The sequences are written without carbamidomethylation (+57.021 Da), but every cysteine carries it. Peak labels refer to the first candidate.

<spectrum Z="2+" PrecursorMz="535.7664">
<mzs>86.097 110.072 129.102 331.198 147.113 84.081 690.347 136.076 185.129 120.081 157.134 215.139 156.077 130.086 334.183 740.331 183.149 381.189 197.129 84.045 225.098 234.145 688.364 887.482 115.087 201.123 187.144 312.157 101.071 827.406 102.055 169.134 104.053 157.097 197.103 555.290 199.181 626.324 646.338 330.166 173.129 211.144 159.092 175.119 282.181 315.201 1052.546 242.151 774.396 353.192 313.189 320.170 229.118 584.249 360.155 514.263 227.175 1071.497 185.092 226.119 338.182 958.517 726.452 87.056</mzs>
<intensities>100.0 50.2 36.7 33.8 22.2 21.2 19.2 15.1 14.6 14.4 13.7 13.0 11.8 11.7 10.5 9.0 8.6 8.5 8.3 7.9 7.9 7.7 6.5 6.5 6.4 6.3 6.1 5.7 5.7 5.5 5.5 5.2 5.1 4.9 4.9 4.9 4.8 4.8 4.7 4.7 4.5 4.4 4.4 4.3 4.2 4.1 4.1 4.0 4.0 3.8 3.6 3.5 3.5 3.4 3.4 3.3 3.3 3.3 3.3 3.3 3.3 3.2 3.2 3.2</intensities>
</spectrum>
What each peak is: y1 +K (147.113); y2 +S (234.145); y3 +P (331.198); y6 +PFD (690.347); y7 +H (827.406); b1 +(+43.01)-I (157.097); b3 +SH (381.189); b6 +PFD (740.331); y1-NH3 (130.086); y3-H2O (313.189); b2-H2O (226.119); a1 (129.102); a3 (353.192); int(PS) (185.092); int(SH-CO) (197.103); int(SH) (225.098); int(PFD) (360.155); immonium K-NH3 (84.081); immonium L/I (86.097); immonium H (110.072); immonium F (120.081)
Assignment: (+43.01)-ISHPFDPSK - moderate
Observed mass: 1069.518 Da

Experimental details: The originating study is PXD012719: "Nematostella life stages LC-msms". The sample was obtained from Nematostella vectensis. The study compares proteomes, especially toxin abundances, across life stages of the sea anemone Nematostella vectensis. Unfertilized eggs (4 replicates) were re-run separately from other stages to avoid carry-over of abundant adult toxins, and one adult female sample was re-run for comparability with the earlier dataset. The protease here was trypsin. MS/MS acquired on Q Exactive. The software merged each recognised isotope cluster into one peak at charge 1.